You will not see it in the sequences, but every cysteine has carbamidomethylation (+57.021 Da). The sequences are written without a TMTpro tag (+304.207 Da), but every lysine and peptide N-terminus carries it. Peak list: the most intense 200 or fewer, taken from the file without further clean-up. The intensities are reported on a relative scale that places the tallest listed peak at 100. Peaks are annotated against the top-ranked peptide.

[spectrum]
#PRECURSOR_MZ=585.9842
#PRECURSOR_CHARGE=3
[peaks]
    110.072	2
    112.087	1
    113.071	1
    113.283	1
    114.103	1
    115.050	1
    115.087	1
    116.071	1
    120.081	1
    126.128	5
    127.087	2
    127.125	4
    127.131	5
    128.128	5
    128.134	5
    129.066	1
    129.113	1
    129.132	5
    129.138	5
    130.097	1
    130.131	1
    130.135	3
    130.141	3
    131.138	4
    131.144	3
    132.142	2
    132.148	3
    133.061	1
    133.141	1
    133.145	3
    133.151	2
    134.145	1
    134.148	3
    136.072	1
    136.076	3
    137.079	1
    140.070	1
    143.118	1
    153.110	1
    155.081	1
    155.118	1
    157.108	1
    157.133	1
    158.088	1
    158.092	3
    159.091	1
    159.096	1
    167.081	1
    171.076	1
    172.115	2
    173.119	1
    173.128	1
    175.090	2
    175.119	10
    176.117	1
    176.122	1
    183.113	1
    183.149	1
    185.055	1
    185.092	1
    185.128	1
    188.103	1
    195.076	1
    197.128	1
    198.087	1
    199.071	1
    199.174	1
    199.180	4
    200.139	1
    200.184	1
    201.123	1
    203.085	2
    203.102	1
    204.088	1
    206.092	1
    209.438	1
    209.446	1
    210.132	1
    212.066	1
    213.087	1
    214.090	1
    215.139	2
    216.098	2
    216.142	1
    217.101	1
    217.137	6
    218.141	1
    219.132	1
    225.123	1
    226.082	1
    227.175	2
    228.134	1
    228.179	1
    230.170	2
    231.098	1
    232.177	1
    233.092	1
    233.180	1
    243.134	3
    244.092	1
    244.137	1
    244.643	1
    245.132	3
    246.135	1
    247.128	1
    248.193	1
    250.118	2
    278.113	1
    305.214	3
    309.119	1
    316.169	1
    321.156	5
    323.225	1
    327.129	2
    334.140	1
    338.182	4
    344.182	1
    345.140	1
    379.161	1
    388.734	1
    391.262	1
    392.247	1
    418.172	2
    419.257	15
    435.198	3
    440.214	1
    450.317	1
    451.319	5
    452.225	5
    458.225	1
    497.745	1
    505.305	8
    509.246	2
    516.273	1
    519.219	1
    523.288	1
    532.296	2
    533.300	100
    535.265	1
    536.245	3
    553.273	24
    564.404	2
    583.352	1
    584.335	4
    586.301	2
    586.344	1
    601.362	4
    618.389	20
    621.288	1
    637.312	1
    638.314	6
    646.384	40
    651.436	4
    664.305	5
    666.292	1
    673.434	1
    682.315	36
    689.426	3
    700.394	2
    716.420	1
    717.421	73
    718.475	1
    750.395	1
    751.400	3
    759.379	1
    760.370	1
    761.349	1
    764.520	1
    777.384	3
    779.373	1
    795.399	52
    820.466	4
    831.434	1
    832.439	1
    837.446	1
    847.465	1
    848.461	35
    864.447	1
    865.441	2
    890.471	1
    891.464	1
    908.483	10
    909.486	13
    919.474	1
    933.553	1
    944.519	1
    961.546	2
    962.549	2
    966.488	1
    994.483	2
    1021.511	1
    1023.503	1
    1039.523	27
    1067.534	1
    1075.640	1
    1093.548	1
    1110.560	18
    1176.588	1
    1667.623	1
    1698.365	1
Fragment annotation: y1 175.119 | y2 338.182 | y3 452.225 | y4 553.273 | y5 682.315 | y6 795.399 | y7 908.483 | y8 1039.523 | y9 1110.560 | b1 419.257 | b2 533.300 | b3 646.384 | b4 717.421 | b5 848.461 | b6 961.546 | y1-H2O 157.108 | y1-NH3 158.092 | y2-NH3 321.156 | y3-NH3 435.198 | y4-H2O 535.265 | y4-NH3 536.245 | y5-H2O 664.305 | y6-H2O 777.384 | y7-H2O 890.471 | y7-NH3 891.464 | y8-H2O 1021.511 | b2-NH3 516.273 | b4-NH3 700.394 | b5-NH3 831.434 | b6-NH3 944.519 | a1 391.262 | a2 505.305 | a3 618.389 | a4 689.426 | a5 820.466 | a6 933.553 | int(IA-CO) 157.133 | int(AM-CO) 175.090 | int(IA) 185.128 | int(TN-CO) 188.103 | int(TN-H2O) 198.087 | int(IL-CO) 199.180 | int(NI-CO) 200.139 | int(AM) 203.085 | int(ET-CO) 203.102 | int(ET-H2O) 213.087 | int(LE-CO) 215.139 | int(TN) 216.098 | int(MI-CO) 217.137 | int(LE-H2O) 225.123 | int(IL) 227.175 | int(NI) 228.134 | int(ET) 231.098 | int(LE) 243.134 | int(MI) 245.132 | int(NY-CO) 250.118 | int(NY) 278.113 | int(IAM) 316.169 | int(ETN-H2O) 327.129 | int(LET) 344.182 | int(ETN) 345.140 | int(TNY) 379.161 | int(LETN) 458.225 | Imm-R-NH3 112.087 | Imm-R 129.113 | Imm-Y 136.076 | cleaved tag 305.214 | reporter ion 126.128 | reporter ion 127.125 | reporter ion 127.131 | reporter ion 128.128 | reporter ion 128.134 | reporter ion 129.132 | reporter ion 129.138 | reporter ion 130.131 | reporter ion 130.135 | reporter ion 130.141 | reporter ion 131.138 | reporter ion 131.144 | reporter ion 132.142 | reporter ion 132.148 | reporter ion 133.141 | reporter ion 133.145 | reporter ion 133.151 | reporter ion 134.145 | reporter ion 134.148 | Imm-Y isotope 137.079 | y1-NH3 isotope 159.096 | y1 isotope 176.122 | int(IL-CO) isotope 200.184 | int(AM) isotope 204.088 | int(ET-H2O) isotope 214.090 | int(LE-CO) isotope 216.142 | int(TN) isotope 217.101 | int(MI-CO) isotope 218.141 | int(IL) isotope 228.179 | int(LE) isotope 244.137 | int(MI) isotope 246.135 | b5-NH3 isotope 832.439
Proposed sequence: NNIAMILETNYR
Estimated probability: 0.99
Modified residues: only the fixed ones; Monoisotopic mass: 1754.9310 Da; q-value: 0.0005; Observed mass: 1754.931 Da

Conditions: Sampled organism(s): Python bivittatus. Experimental condition: material: heart ventricle tissue; mixed: pooled feeding timepoints (TMT multiplex). Enzymatic digestion was performed using trypsin. The data come from Q Exactive HF-X. Fragments with a clear isotope pattern were recalculated as singly charged ions.